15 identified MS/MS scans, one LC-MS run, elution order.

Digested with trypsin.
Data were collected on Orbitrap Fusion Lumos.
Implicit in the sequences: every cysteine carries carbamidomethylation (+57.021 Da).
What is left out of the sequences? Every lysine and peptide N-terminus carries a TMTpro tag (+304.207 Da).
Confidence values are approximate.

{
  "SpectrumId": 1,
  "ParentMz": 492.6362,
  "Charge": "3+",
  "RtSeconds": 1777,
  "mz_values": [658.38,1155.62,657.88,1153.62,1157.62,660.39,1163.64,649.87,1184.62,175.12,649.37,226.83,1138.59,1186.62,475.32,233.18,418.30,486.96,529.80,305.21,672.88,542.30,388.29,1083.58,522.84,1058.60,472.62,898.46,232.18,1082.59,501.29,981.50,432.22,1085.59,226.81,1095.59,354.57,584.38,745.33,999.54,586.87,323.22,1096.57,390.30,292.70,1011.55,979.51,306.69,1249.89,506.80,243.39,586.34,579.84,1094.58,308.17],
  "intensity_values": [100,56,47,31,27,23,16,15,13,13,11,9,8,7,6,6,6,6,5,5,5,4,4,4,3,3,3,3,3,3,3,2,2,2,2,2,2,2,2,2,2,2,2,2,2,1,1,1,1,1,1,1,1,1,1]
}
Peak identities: y1 at 175.12, y3 at 432.22, y5^2 at 501.29, y6 at 1058.60, y6^2 at 529.80, b1 at 418.30, b2 at 475.32, b3^2 at 306.69, b4^2 at 522.84, b5^2 at 586.87, a1 at 390.30, a3 at 584.38, parent-NH3^3 at 486.96, cleaved tag at 305.21
Proposed sequence: LGHKQER
Reliability: 90%
Mods: only the fixed ones; Share of listed intensity explained: 12%

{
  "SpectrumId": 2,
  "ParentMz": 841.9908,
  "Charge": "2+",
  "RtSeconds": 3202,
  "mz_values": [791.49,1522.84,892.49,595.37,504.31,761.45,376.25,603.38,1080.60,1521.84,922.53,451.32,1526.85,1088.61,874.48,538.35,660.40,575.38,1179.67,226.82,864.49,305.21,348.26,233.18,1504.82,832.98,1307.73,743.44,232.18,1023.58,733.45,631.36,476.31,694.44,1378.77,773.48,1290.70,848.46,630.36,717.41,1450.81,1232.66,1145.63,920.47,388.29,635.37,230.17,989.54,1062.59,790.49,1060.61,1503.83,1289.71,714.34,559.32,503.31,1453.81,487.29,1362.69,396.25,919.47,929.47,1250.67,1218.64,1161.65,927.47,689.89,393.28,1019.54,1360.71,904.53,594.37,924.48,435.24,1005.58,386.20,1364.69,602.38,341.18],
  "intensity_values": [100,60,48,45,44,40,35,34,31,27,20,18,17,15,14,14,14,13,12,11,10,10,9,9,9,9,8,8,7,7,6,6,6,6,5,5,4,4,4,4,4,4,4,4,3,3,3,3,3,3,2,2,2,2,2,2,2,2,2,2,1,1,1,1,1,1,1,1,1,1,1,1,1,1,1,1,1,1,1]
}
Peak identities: y1 at 451.32, y2 at 538.35, y3 at 595.37, y4 at 694.44, y5 at 791.49, y5^2 at 396.25, y6 at 922.53, y7 at 1023.58, y8 at 1080.60, y9 at 1179.67, y10 at 1307.73, b1 at 376.25, b2 at 504.31, b3 at 603.38, b4 at 660.40, b5 at 761.45, b6 at 892.49, b7 at 989.54, b8 at 1088.61, b9 at 1145.63, b10 at 1232.66, y5-H2O at 773.48, y6-H2O at 904.53, y8-H2O at 1062.59, y9-H2O at 1161.65, y10-H2O at 1289.71, y10-NH3 at 1290.70, b2-NH3 at 487.29, b5-H2O at 743.44, b6-H2O at 874.48, a1 at 348.26, a2 at 476.31, a3 at 575.38, a5 at 733.45, a6 at 864.49, a8 at 1060.61, parent-H2O^2 at 832.98, int(PVGS) at 341.18, int(QVGT) at 386.20, cleaved tag at 305.21
Proposed sequence: AQVGTMPVGSK
Reliability: 99%
Mods: only the fixed ones; Share of listed intensity explained: 74%

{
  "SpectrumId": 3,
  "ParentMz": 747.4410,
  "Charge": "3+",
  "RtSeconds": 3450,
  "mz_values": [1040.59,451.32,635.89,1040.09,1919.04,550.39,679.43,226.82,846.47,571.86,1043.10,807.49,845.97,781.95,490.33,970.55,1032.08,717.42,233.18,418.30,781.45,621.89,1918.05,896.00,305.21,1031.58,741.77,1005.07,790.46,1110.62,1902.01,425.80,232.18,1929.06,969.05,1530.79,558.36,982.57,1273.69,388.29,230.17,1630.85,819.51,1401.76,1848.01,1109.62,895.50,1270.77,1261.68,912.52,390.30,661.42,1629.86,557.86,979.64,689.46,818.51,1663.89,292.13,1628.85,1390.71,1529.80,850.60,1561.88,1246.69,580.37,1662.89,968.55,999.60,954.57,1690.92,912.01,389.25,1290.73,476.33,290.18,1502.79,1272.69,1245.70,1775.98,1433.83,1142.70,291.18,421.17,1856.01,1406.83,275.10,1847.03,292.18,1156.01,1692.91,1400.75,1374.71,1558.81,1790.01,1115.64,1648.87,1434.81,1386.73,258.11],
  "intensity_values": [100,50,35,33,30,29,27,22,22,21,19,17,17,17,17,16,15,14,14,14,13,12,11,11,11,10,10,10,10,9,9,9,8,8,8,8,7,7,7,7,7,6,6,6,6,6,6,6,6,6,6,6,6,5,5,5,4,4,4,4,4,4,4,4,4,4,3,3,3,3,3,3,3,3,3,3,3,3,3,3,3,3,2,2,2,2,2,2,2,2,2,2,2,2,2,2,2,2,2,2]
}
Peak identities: y1 at 451.32, y2 at 550.39, y3 at 679.43, y4 at 807.49, y5 at 970.55, y7 at 1261.68, y8 at 1390.71, y9^2 at 912.01, b1 at 418.30, b2 at 850.60, b2^2 at 425.80, b3 at 979.64, b3^2 at 490.33, b4 at 1142.70, b4^2 at 571.86, b5 at 1270.77, b5^2 at 635.89, b6 at 1433.83, b6^2 at 717.42, b7 at 1561.88, b7^2 at 781.45, b8 at 1690.92, b8^2 at 845.97, b9 at 1790.01, b9^2 at 895.50, y3-H2O at 661.42, y4-NH3 at 790.46, a1 at 390.30, parent-NH3^3 at 741.77, int(EYQ) at 421.17, cleaved tag at 305.21, b7^2 iso1 at 781.95, b8^2 iso1 at 846.47, b9^2 iso1 at 896.00, y9^2 iso1 at 912.52
Proposed sequence: LKEYQYQEVK
Reliability: 99%
Mods: only the fixed ones; Share of listed intensity explained: 46%

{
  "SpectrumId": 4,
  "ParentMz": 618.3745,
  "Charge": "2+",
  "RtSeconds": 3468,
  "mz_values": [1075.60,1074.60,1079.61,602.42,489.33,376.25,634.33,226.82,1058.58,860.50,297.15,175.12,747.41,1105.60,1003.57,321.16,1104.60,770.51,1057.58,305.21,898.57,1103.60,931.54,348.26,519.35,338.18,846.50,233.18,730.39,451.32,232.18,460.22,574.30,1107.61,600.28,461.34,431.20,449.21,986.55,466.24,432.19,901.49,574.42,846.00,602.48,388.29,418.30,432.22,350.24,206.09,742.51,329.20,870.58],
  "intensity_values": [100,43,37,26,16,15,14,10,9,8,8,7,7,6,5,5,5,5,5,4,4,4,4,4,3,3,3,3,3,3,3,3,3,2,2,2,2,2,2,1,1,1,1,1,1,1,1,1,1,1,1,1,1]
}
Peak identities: y1 at 175.12, y2 at 338.18, y3 at 466.24, y5 at 634.33, y6 at 747.41, y7 at 860.50, b1 at 376.25, b2 at 489.33, b3 at 602.42, b5 at 770.51, b6 at 898.57, y2-NH3 at 321.16, y3-NH3 at 449.21, y6-NH3 at 730.39, a1 at 348.26, a2 at 461.34, a3 at 574.42, a5 at 742.51, int(PAQ) at 297.15, int(PAQY) at 460.22, cleaved tag at 305.21
Proposed sequence: AILPAQYR
Reliability: 99%
Mods: only the fixed ones; Share of listed intensity explained: 34%

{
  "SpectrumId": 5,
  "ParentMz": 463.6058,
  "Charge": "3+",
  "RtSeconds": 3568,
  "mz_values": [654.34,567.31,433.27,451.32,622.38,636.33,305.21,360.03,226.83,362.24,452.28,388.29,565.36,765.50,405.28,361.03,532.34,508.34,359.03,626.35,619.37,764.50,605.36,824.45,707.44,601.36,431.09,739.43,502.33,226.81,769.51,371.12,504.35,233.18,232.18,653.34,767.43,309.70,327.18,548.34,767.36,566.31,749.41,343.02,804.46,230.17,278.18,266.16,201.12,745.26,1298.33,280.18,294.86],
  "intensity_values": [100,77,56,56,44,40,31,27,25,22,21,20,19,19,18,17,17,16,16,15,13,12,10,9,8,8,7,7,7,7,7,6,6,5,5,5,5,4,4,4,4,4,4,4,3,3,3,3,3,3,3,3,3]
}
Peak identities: y1 at 451.32, y2 at 565.36, y3 at 622.38, b1 at 452.28, b2 at 567.31, b3 at 654.34, b4 at 767.43, b5 at 824.45, y2-NH3 at 548.34, y3-NH3 at 605.36, b3-H2O at 636.33, b4-H2O at 749.41, a3 at 626.35, a4 at 739.43, int(SL) at 201.12, cleaved tag at 305.21
Proposed sequence: FDSLGNK
Reliability: 99%
Mods: only the fixed ones; Share of listed intensity explained: 53%

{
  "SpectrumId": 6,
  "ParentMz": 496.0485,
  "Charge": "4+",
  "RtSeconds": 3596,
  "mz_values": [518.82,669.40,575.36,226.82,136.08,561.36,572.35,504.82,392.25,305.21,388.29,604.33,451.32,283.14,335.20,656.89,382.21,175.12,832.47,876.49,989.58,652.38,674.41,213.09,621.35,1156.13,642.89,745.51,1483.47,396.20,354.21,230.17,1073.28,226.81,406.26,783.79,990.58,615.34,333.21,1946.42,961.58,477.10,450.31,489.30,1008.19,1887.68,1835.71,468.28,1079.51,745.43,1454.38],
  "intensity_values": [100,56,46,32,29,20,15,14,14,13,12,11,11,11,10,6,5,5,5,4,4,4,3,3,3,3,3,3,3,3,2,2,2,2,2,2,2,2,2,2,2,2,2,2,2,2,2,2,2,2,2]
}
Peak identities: y1 at 175.12, y5 at 572.35, y6 at 669.40, y6^2 at 335.20, y7 at 832.47, b1 at 392.25, b2 at 489.30, b3 at 604.33, b4^2 at 518.82, b5^2 at 575.36, b6^2 at 656.89, y6-NH3 at 652.38, int(PD) at 213.09, int(PGQ) at 283.14, int(PGQV) at 382.21, Imm-Y at 136.08, cleaved tag at 305.21
Proposed sequence: SPDKIYPGQVLR
Reliability: 99%
Mods: only the fixed ones; Share of listed intensity explained: 68%

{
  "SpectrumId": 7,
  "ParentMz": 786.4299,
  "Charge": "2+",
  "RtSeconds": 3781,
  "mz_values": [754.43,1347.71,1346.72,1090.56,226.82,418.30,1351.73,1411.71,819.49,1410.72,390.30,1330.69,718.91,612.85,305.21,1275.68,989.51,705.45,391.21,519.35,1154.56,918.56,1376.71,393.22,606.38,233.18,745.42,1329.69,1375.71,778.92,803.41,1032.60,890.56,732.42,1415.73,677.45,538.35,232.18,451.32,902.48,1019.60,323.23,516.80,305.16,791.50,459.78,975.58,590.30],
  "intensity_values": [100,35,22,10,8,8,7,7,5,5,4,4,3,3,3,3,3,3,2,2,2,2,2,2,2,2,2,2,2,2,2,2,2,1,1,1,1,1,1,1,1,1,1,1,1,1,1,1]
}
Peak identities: y3 at 393.22, y11 at 1154.56, b1 at 418.30, b2 at 519.35, b3 at 606.38, b4 at 705.45, b5 at 819.49, b6 at 918.56, b7 at 975.58, b8 at 1032.60, y2-NH3 at 305.16, y6-CH4SO at 590.30, y8-CH4SO at 803.41, y9-CH4SO at 902.48, y10-CH4SO at 989.51, y11-CH4SO at 1090.56, a1 at 390.30, a4 at 677.45, a5 at 791.50, a6 at 890.56, parent-CH4SO^2 at 754.43, cleaved tag at 305.21
Proposed sequence: ITSVNVGGM[+15.9949]AFR
Reliability: 90%
Mods: oxidation on M9; Share of listed intensity explained: 57%

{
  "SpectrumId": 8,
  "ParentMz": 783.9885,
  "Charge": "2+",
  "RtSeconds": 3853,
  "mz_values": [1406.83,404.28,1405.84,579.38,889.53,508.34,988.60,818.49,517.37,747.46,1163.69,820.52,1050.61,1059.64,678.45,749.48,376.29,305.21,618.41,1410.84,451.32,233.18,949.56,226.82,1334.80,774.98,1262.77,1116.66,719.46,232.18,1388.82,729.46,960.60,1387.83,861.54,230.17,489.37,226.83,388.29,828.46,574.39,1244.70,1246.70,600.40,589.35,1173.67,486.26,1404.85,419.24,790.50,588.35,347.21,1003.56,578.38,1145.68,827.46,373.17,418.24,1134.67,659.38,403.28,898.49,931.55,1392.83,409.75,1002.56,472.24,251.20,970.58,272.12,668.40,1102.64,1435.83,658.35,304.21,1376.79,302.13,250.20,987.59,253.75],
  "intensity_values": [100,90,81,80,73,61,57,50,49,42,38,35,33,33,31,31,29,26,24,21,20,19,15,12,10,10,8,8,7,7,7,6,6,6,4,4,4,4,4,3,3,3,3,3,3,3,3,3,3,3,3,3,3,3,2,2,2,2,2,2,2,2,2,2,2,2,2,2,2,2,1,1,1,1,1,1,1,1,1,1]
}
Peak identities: y1 at 451.32, y2 at 508.34, y3 at 579.38, y4 at 678.45, y5 at 749.48, y6 at 820.52, y7 at 949.56, y8 at 1050.61, y9 at 1163.69, b1 at 404.28, b2 at 517.37, b3 at 618.41, b4 at 747.46, b5 at 818.49, b6 at 889.53, b7 at 988.60, b8 at 1059.64, b9 at 1116.66, y7-H2O at 931.55, y9-H2O at 1145.68, b3-H2O at 600.40, b7-H2O at 970.58, a1 at 376.29, a2 at 489.37, a4 at 719.46, a5 at 790.50, a6 at 861.54, a7 at 960.60, parent-H2O^2 at 774.98, int(EAA) at 272.12, int(TEA) at 302.13, int(TEAA) at 373.17, cleaved tag at 305.21
Proposed sequence: VLTEAAVAGK
Reliability: 99%
Mods: only the fixed ones; Share of listed intensity explained: 71%

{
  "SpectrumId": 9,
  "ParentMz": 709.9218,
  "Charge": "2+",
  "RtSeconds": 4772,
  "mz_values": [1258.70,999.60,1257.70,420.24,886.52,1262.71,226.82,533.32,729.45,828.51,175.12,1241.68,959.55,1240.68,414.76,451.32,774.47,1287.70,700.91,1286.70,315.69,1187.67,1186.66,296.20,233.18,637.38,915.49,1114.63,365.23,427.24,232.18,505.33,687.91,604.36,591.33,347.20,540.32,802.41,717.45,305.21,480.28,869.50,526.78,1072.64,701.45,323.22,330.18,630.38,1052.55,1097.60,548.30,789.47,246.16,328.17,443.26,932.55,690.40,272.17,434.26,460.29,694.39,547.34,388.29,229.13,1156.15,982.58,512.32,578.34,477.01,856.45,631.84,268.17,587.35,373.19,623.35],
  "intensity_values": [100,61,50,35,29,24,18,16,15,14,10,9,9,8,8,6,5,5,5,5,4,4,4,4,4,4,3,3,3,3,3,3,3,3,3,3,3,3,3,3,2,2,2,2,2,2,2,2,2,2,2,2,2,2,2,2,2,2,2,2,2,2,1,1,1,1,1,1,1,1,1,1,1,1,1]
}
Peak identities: y1 at 175.12, y2 at 246.16, y3 at 347.20, y4 at 460.29, y5 at 591.33, y6 at 690.40, y7 at 789.47, y8 at 886.52, y9 at 999.60, b1 at 420.24, b2 at 533.32, b3 at 630.38, b4 at 729.45, b5 at 828.51, b6 at 959.55, b7 at 1072.64, y2-NH3 at 229.13, y3-NH3 at 330.18, y4-NH3 at 443.26, y8-NH3 at 869.50, y9-NH3 at 982.58, a2 at 505.33, a4 at 701.45, parent-H2O^2 at 700.91, int(PVV) at 296.20, int(PVVM) at 427.24, int(PVVML) at 540.32, cleaved tag at 305.21
Proposed sequence: DIPVVMLTAR
Reliability: 99%
Mods: only the fixed ones; Share of listed intensity explained: 43%

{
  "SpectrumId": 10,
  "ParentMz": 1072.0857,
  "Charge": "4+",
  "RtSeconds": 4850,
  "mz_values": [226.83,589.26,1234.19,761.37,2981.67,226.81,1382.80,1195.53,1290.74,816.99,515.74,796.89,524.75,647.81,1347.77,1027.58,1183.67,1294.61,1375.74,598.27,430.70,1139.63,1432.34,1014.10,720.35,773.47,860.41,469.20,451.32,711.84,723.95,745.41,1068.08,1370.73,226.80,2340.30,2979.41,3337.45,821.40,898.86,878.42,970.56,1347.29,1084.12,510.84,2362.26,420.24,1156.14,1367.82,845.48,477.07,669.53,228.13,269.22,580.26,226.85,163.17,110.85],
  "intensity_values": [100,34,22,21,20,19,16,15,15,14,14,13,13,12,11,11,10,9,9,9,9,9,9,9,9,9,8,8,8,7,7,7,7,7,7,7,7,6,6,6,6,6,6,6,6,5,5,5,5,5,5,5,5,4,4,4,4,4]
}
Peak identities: y1 at 451.32, y3^2 at 510.84, y6 at 1367.82, y9^2 at 845.48, y11^2 at 970.56, y12^2 at 1027.58, y13^2 at 1084.12, y15^2 at 1183.67, y16^2 at 1234.19, y17^2 at 1290.74, y18^2 at 1347.29, y19^2 at 1382.80, y20^2 at 1432.34, b1 at 420.24, b4 at 720.35, b5 at 821.40, b6 at 878.42, b9 at 1195.53, b10 at 1294.61, y14-NH3^2 at 1139.63, b6-H2O at 860.41
Proposed sequence: DANDTGSTEVQVALLTAQINHLQGHFAEHKK
Reliability: 99%
Mods: only the fixed ones; Share of listed intensity explained: 31%

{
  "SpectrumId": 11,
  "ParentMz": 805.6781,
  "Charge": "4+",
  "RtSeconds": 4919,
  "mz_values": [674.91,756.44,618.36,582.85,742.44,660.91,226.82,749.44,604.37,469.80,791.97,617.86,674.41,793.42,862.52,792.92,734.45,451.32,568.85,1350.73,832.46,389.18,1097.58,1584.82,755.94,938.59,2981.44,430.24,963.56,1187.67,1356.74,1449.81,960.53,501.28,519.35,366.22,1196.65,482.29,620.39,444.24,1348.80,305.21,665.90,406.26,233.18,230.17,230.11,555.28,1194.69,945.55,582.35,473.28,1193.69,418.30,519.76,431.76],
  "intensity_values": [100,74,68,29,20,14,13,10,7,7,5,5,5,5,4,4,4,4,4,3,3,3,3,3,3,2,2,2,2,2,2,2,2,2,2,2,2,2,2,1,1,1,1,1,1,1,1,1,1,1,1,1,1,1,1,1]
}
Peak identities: y4 at 430.24, y5 at 501.28, y8 at 832.46, y9 at 960.53, y10 at 1097.58, y11 at 1196.65, y14 at 1584.82, y14^2 at 792.92, b1 at 406.26, b2 at 519.35, b3 at 620.39, b4 at 749.44, b5 at 862.52, b6 at 963.56, b6-H2O at 945.55, cleaved tag at 305.21, y14^2 iso1 at 793.42
Proposed sequence: TLTELTQTSGDALPYQVHQFAIAPASR
Reliability: 90%
Mods: only the fixed ones; Share of listed intensity explained: 11%

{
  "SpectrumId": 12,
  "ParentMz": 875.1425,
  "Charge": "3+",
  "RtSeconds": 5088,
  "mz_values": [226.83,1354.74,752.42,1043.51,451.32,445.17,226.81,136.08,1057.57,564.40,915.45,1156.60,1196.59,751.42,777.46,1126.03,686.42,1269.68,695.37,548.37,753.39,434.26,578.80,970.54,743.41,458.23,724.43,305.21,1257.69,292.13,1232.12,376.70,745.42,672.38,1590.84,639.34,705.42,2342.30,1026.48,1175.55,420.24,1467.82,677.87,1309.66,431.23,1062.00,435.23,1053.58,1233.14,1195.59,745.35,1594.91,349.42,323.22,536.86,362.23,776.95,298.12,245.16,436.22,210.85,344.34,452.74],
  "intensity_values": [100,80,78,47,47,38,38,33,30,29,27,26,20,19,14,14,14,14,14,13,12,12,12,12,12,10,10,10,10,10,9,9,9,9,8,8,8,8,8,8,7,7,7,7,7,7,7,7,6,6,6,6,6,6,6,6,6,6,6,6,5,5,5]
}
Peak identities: y3 at 431.23, y5 at 672.38, y6 at 743.41, y9 at 970.54, y10 at 1057.57, y12 at 1257.69, y13 at 1354.74, y13^2 at 677.87, y14 at 1467.82, b1 at 434.26, b3 at 695.37, b5 at 915.45, b6 at 1043.51, b7 at 1156.60, b8 at 1269.68, y7-NH3^2 at 420.24, b6-NH3 at 1026.48, Imm-Y at 136.08, cleaved tag at 305.21
Proposed sequence: EFNGYQIIPTVSGGLAQIQQR
Reliability: 99%
Mods: only the fixed ones; Share of listed intensity explained: 36%

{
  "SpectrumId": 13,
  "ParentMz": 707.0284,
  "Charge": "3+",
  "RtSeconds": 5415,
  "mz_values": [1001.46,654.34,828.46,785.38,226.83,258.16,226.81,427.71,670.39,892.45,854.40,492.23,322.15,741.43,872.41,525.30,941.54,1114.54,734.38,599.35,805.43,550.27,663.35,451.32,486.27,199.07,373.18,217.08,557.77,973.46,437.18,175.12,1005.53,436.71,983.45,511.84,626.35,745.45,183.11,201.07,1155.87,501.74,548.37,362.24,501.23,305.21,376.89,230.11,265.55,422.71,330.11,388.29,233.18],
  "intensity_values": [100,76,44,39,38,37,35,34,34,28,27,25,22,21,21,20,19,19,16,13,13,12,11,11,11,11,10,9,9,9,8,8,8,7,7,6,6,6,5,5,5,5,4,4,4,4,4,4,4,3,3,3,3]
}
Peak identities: y1 at 175.12, y2 at 322.15, y3 at 437.18, y4 at 550.27, y5 at 663.35, y6 at 734.38, y7 at 805.43, y8 at 892.45, y9 at 1005.53, b1 at 362.24, b2 at 525.30, b3 at 654.34, b4 at 785.38, b5 at 872.41, b6 at 1001.46, b7 at 1114.54, y2-CH4SO at 258.16, y3-CH4SO at 373.18, y4-CH4SO at 486.27, y5-CH4SO at 599.35, y6-CH4SO at 670.39, y7-CH4SO at 741.43, y8-CH4SO at 828.46, y9-CH4SO at 941.54, b5-H2O at 854.40, b6-H2O at 983.45, a3 at 626.35, a6 at 973.46, int(SE-H2O) at 199.07, int(SE) at 217.08, int(SAA) at 230.11, cleaved tag at 305.21
Proposed sequence: GYEMSELLSAALLDM[+15.9949]R
Reliability: 99%
Mods: oxidation on M15; Share of listed intensity explained: 75%

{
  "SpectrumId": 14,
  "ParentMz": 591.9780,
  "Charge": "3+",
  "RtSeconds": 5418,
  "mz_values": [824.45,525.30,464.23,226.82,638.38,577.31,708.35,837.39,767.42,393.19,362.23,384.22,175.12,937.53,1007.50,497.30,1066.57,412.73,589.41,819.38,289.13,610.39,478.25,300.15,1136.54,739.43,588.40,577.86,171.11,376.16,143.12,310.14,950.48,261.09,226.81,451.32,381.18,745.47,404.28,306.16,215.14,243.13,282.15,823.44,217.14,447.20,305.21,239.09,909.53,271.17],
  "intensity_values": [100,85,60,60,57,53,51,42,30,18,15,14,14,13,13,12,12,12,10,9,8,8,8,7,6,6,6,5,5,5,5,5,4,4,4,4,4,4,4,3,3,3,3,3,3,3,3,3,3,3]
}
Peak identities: y1 at 175.12, y2 at 306.16, y3 at 393.19, y4 at 464.23, y5 at 577.31, y6 at 708.35, y7 at 837.39, y8 at 950.48, y9 at 1007.50, y10 at 1136.54, b1 at 362.23, b2 at 525.30, b3 at 638.38, b4 at 767.42, b5 at 824.45, b6 at 937.53, b7 at 1066.57, y2-NH3 at 289.13, y3-NH3 at 376.16, y4-NH3 at 447.20, y7-H2O at 819.38, a2 at 497.30, a3 at 610.39, a4 at 739.43, a6 at 909.53, int(GL-CO) at 143.12, int(GL) at 171.11, int(IE-CO) at 215.14, int(IE) at 243.13, int(EM) at 261.09, int(IEG-H2O) at 282.15, int(IEG) at 300.15, cleaved tag at 305.21
Proposed sequence: GYIEGLEMLASMR
Reliability: 99%
Mods: only the fixed ones; Share of listed intensity explained: 82%

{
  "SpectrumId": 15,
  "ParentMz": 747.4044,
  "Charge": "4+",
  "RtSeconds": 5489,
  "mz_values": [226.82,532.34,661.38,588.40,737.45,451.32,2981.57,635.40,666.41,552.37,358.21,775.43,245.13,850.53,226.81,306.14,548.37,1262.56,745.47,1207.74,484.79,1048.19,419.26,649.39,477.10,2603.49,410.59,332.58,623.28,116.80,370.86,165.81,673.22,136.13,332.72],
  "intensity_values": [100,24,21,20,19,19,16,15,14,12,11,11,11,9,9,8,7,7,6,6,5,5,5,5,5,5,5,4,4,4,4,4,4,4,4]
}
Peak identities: y1 at 451.32, y2 at 552.37, y3 at 666.41, y4 at 737.45, y5 at 850.53, y8 at 1207.74, b2 at 419.26, b3 at 532.34, b4 at 661.38, b5 at 775.43, y3-NH3 at 649.39, int(YAA) at 306.14, int(LPF) at 358.21
Proposed sequence: GGLENEDADGVYAALPFLIANTK
Reliability: 99%
Mods: only the fixed ones; Share of listed intensity explained: 39%